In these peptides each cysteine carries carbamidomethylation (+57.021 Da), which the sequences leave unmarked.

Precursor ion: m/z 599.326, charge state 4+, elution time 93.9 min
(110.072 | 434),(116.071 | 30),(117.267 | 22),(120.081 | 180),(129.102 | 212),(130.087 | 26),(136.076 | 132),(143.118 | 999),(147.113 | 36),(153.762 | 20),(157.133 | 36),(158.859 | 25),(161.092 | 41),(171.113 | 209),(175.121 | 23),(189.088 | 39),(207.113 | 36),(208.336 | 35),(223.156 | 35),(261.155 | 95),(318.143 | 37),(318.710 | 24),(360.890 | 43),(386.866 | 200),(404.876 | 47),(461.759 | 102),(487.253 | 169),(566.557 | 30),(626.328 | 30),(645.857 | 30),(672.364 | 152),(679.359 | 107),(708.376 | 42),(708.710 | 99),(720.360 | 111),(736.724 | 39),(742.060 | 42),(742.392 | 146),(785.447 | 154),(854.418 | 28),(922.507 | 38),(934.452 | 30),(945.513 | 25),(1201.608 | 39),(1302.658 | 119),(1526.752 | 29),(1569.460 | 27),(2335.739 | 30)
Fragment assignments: 147.113 is y1 | 261.155 is y2 | 487.253 is y4 | 672.364 is y6 | 785.447 is y7 | 922.507 is y8 | 461.759 is y8 2+ | 645.857 is y12 2+ | 679.359 is y18 3+ | 708.376 is y19 3+ | 742.060 is y20 3+ | 171.113 is b2 | 1302.658 is b12 | 129.102 is y1-H2O | 130.087 is y1-NH3 | 945.513 is b18-H2O 2+ | 143.118 is a2 | 161.092 is int TS-CO | 189.088 is int TS | 110.072 is imm. H | 120.081 is imm. F | 708.710 is y19 3+ isotope
Candidate: GITSFLVDRDTPGLHIGKPENK (prob. 0.99)
Formula: C106H172N30O33
Matched intensity: 72%
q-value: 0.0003
Organism: Homo sapiens
Observed mass: 2393.275 Da
Residues whose order the peaks leave open: G1-I2, F5-D10, T11-P12, G13-L14, G17-K18, P19-E20

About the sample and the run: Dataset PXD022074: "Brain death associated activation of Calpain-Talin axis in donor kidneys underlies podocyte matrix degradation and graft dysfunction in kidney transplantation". Taxonomy: Homo sapiens. Experimental condition: run type: fraction series; material: kidney cortex biopsy, pooled; fraction: gel slice 15. Peptides were generated by digestion with trypsin. Tandem mass spectra were obtained on Q Exactive HF.